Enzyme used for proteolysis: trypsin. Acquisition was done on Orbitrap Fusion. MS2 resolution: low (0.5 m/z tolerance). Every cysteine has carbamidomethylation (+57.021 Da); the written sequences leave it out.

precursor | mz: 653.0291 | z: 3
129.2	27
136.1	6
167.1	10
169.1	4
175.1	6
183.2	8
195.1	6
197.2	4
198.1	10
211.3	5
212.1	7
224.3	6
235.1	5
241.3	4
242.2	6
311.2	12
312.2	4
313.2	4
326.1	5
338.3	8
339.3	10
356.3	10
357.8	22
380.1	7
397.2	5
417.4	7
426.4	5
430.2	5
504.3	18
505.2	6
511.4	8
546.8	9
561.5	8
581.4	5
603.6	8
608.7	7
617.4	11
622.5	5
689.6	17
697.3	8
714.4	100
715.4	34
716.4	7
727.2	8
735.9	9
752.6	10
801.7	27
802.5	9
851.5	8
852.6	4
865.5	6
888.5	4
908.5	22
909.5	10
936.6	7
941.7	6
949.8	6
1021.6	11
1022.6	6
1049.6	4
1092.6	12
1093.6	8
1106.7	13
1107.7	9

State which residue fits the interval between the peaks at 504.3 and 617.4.
Observed 113.1, residue mass 113.1, matched to leucine or isoleucine (L/I).

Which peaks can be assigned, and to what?
mz,ion
175.1,y1 +R
504.3,y6
617.4,y7 +L
714.4,y8 +P
357.8,y8^2+
851.5,y9 +H
908.5,y10 +G
1021.6,y11 +L
511.4,y11^2+
1092.6,y12 +A
546.8,y12^2+
603.6,y13^2+ +I
801.7,y18^2+
242.2,b2 +KL
356.3,b3 +N
752.6,b8
865.5,b9 +I
936.6,b10 +A
1049.6,b11 +L
1106.7,b12 +G
622.5,b13^2+ +H
697.3,y8-NH3
338.3,b3-H2O
339.3,b3-NH3
505.2,y6 iso1
715.4,y8 iso1
852.6,y9 iso1
909.5,y10 iso1
1022.6,y11 iso1
1093.6,y12 iso1
1107.7,b12 iso1

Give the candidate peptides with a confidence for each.
KLNPNGGAIALGHPLGGSGAR - very high